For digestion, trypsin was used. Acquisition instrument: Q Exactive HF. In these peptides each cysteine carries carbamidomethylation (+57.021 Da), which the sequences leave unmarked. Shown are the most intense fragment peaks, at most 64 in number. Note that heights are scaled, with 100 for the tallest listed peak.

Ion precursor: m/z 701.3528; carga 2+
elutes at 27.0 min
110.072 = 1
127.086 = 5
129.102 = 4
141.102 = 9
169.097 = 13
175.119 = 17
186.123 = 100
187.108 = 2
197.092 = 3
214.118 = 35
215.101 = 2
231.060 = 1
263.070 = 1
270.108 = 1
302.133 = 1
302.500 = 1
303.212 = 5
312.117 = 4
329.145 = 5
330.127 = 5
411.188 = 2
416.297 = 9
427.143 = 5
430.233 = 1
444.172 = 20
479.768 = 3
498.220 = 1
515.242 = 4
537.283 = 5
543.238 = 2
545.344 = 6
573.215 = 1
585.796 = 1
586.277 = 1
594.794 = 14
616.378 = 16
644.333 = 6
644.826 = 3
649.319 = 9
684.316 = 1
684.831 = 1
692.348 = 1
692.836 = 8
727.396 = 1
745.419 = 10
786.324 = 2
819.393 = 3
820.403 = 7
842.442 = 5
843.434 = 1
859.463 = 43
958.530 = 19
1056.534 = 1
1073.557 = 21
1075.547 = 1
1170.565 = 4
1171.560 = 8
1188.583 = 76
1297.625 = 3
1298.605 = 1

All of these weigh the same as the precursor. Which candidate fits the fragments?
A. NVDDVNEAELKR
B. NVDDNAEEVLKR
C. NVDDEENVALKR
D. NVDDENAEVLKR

A; NVDDVNEAELKR. Ion matches (b and y): 20 for A, 13 for B, 14 for C and 14 for D.

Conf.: 99%
Fragment assignments: y1 (175.119) | a2 (186.123) | int(VD-28) (187.108) | b2-17 (197.092) | b2 (214.118) | int(VD) (215.101) | int(DD) (231.060) | y2 (303.212) | b3-17 (312.117) | b3 (329.145) | int(VDD) (330.127) | y3 (416.297) | b4-17 (427.143) | y7(2+) (430.233) | b4 (444.172) | y8(2+) (479.768) | a5 (515.242) | y9(2+) (537.283) | b5 (543.238) | y4 (545.344) | y10-18(2+) (585.796) | y10-17(2+) (586.277) | y10(2+) (594.794) | y5 (616.378) | y11(2+) (644.333) | p-18(2+) (692.348) | p-17(2+) (692.836) | y6 (745.419) | b7 (786.324) | y7-17 (842.442) | y7 (859.463) | y8 (958.530) | y9-17 (1056.534) | y9 (1073.557) | y10-18 (1170.565) | y10-17 (1171.560) | y10 (1188.583)